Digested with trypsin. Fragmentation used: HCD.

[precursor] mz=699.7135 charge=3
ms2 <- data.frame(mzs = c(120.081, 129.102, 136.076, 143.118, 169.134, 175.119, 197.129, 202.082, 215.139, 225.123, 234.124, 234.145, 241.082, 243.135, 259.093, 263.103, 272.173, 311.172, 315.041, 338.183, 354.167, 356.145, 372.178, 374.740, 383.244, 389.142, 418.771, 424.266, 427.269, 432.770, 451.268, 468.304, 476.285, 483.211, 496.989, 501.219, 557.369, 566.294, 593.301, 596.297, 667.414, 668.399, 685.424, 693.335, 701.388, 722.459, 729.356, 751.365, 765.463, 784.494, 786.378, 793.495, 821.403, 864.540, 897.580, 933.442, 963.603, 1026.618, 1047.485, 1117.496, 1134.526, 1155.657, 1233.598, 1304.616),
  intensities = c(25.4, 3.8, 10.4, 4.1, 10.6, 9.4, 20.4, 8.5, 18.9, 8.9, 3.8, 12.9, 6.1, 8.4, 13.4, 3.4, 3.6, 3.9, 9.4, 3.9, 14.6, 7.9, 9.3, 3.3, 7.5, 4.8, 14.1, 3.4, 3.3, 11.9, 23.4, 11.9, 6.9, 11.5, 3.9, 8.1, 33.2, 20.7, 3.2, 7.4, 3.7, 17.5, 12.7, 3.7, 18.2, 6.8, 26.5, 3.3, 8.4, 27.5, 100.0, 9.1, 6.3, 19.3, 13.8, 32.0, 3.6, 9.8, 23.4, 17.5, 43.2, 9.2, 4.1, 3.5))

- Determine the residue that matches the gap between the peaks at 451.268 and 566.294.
  Taking the difference yields 115.026, in agreement with aspartate (D), residue mass 115.027.

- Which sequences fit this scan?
  VPVNKLAAAVSNFGYDLYR
Probability correct: 0.99

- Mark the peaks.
  175.119  y1
338.183  y2
451.268  y3
566.294  y4
729.356  y5
786.378  y6
933.442  y7
1047.485  y8
1134.526  y9
1233.598  y10
1304.616  y11
197.129  b2
722.459  b7
793.495  b8
864.540  b9
432.770  b9++
963.603  b10
1117.496  y9-NH3
169.134  a2
202.082  int SN
311.172  int PVN
427.269  int NKLA
120.081  imm F
136.076  imm Y

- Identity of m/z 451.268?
  The m/z 451.268 peak is y3, meaning the last 3 residues (LYR), charge 1+.

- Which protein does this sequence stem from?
  Pigment epithelium-derived factor (SERPINF1, P36955), residues 49 to 67.

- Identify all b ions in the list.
  b2, b7, b8, b9 and b10.

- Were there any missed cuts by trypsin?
  1, on the C-terminal side of K5.